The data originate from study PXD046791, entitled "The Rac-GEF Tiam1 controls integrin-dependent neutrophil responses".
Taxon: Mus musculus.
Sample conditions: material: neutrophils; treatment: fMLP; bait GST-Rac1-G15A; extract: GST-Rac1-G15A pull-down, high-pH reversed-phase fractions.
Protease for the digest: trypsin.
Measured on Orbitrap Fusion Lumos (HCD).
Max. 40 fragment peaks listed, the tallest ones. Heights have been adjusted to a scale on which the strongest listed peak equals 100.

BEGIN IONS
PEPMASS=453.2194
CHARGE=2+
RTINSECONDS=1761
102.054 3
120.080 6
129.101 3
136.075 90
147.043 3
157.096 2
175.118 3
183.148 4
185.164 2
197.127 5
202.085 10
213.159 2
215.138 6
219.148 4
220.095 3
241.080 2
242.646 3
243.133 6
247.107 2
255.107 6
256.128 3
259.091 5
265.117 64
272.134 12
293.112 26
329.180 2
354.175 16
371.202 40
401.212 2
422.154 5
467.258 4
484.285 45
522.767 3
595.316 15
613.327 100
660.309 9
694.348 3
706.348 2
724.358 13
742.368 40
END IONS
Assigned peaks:
102.054 → immonium E
136.075 → immonium Y
175.118 → y1
185.164 → IV-CO internal
213.159 → IV internal
215.138 → EI-CO internal
241.080 → EE-H2O internal
242.646 → y4++
243.133 → EI internal
255.107 → y2-NH3
259.091 → EE internal
265.117 → a2
272.134 → y2
293.112 → b2
354.175 → y3-NH3
371.202 → y3
422.154 → b3
467.258 → y4-NH3
484.285 → y4
595.316 → y5-H2O
613.327 → y5
724.358 → y6-H2O
742.368 → y6
Putative IDs:
1) YEEIVD(-h2o)R - 0.90
Formula: C40H60N10O14 | Precursor neutral mass: 904.424 Da | Residues whose order the peaks leave open: none